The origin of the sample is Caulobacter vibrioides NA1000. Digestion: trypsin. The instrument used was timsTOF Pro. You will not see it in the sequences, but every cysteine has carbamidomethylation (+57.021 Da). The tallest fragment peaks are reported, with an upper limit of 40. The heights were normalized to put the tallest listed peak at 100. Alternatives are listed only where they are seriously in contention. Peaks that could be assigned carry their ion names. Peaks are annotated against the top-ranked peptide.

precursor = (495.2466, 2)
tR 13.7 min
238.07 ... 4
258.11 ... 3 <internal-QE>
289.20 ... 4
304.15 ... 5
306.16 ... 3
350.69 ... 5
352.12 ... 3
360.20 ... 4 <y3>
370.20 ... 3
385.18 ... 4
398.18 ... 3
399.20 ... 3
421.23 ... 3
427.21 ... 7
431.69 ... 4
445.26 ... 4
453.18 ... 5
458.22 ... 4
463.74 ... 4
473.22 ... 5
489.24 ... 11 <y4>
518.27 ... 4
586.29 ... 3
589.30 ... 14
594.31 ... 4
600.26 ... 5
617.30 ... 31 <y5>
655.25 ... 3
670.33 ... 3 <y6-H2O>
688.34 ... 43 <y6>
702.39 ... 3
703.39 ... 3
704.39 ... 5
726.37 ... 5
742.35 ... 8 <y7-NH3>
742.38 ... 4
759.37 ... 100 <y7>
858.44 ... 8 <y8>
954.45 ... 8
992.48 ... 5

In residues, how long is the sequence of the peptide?
The peptide is 9 residues long.

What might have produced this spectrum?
{"MVAAQENAR": "almost certain, 99%"}

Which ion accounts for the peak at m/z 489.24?
The ion observed at m/z 489.24 is y4. It represents the last 4 residues (ENAR), charge 1+.

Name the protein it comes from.
Energy-dependent translational throttle protein EttA (ettA, A0A0H3CA59), residues 295 to 303.

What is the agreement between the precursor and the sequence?
That is an error of +2.7 ppm, since the calculated m/z is 495.2453.